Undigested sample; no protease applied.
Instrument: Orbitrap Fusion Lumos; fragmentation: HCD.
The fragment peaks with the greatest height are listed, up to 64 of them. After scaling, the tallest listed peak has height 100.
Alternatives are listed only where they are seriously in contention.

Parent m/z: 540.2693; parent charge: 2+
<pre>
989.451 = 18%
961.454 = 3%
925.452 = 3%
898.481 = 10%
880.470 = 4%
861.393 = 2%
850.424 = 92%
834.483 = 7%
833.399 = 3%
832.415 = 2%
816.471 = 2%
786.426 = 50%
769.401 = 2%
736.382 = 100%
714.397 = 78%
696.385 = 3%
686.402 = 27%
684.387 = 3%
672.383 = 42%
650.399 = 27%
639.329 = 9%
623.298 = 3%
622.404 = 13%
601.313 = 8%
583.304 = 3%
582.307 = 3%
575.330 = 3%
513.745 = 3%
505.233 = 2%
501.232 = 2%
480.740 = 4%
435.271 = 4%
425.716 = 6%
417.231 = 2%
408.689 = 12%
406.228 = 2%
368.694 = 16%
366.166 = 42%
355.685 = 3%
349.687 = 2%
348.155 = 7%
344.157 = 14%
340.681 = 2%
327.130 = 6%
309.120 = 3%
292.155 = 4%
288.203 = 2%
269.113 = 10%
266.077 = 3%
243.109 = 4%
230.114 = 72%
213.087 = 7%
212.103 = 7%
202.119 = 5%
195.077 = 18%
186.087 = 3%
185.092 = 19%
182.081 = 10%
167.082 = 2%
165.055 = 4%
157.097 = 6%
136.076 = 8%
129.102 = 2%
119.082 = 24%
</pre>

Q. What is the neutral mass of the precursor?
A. Take the m/z, subtract 1.00728, multiply what remains by 2, and you get 1078.524 Da.

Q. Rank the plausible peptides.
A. TQNPGM[+15.9949]FRI
Confidence: almost certain, 99%
Close rivals: -

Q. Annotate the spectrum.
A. a2+ = 202.119, b2-H2O+ = 212.103, b2-NH3+ = 213.087, b2+ = 230.114, internal-QN = 243.109, y2+ = 288.203, b3-NH3+ = 327.130, b3+ = 344.157, y6++ = 368.694, y7++ = 425.716, y3+ = 435.271, y5-CH4SO+ = 575.330, y4+ = 582.307, y5+ = 639.329, y6-CH4SO+ = 672.383, y6+ = 736.382, y7-CH4SO+ = 786.426, y7-NH3+ = 833.399, y7+ = 850.424, y8-NH3+ = 961.454

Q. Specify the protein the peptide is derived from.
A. Macrophage receptor MARCO (MARCO, Q9UEW3), residues 138 to 146.

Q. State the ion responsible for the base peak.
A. m/z 736.382 is assigned as y6+, that is, the last 6 residues (PGMFRI), charge 1+.

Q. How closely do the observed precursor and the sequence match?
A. The computed m/z is 540.2688; the error is therefore +1.0 ppm.

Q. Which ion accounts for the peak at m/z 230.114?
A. The peak at m/z 230.114 is assigned to b2+, which represents the first 2 residues (TQ), charge 1+.